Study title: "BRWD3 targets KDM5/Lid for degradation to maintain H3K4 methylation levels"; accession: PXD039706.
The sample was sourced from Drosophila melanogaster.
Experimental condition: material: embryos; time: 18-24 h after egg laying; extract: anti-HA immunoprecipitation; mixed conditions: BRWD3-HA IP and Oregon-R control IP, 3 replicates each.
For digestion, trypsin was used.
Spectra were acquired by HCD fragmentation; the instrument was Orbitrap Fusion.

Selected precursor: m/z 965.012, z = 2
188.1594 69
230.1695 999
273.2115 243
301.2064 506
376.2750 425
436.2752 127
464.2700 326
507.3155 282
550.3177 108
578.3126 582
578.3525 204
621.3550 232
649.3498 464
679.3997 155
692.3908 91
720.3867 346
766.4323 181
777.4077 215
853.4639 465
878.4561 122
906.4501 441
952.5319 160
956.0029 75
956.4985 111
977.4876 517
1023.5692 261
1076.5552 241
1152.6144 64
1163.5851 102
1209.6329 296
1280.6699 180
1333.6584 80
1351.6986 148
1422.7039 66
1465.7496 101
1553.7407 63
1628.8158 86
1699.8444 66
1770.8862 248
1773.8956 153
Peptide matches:
  [+229.1629]-AYNAAGEAVSSTAMK[+229.1629]: 0.99
PTMs: a TMT 6/10/11-plex tag on the N-terminus and a TMT 6/10/11-plex tag on K15
Molecular formula: C77[13C]8H139N19[15N]2O27S
Bond coverage: 14 of 14
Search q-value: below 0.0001
From protein: Titin (sls, Q9I7U4)
Residues the ladder does not order: none
Interpreted peaks: y1 at 376.2750 | y2 at 507.3155 | y3 at 578.3525 | y4 at 679.3997 | y5 at 766.4323 | y6 at 853.4639 | y7 at 952.5319 | y8 at 1023.5692 | y9 at 1152.6144 | y10 at 1209.6329 | y11 at 1280.6699 | y12 at 1351.6986 | y13 at 1465.7496 | y14 at 1628.8158 | b1 at 301.2064 | b2 at 464.2700 | b3 at 578.3126 | b4 at 649.3498 | b5 at 720.3867 | b6 at 777.4077 | b7 at 906.4501 | b8 at 977.4876 | b9 at 1076.5552 | b10 at 1163.5851 | b13 at 1422.7039 | b14 at 1553.7407 | b12-H2O at 1333.6584 | a1 at 273.2115 | a2 at 436.2752 | a3 at 550.3177 | a4 at 621.3550 | a5 at 692.3908 | a7 at 878.4561 | precursor-H2O(2+) at 956.0029 | precursor-NH3(2+) at 956.4985 | tag ion at 230.1695